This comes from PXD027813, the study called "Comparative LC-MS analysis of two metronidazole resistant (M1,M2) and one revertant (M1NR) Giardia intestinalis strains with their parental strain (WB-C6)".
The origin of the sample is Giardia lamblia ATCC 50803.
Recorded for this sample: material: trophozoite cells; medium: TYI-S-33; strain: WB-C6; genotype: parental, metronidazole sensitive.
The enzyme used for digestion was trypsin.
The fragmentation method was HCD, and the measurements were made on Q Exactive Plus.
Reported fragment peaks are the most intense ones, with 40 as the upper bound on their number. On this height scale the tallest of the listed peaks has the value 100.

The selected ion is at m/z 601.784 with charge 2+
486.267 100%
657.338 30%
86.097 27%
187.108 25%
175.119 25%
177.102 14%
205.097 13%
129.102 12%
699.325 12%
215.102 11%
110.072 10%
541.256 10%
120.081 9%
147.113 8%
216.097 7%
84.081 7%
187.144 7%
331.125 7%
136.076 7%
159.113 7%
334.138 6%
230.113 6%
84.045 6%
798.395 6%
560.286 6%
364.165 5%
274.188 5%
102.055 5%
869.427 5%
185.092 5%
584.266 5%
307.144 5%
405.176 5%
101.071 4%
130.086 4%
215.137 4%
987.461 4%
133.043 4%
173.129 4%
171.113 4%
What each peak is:
mz,ion
147.113,y1 +K
307.144,y2 +C(cam)
541.256,y4 +PH
699.325,y6 +SA
798.395,y7 +V
869.427,y8 +A
205.097,b2 +GF
334.138,b3 +E
405.176,b4 +A
129.102,y1-H2O
130.086,y1-NH3
177.102,a2
84.045,imm E-H2O
84.081,imm K-NH3
102.055,imm E
110.072,imm H
120.081,imm F
133.043,imm C(cam)
Potential peptides:
#1 GFEAVSAPHC(cam)K - 99%
Modified residues: carbamidomethylation on C10
Calculated mass: 1201.5550 Da
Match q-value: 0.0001
Protein match: Uncharacterized protein (GL50803_0022543, A8BCJ6)
Location: 605-615
Species: Giardia intestinalis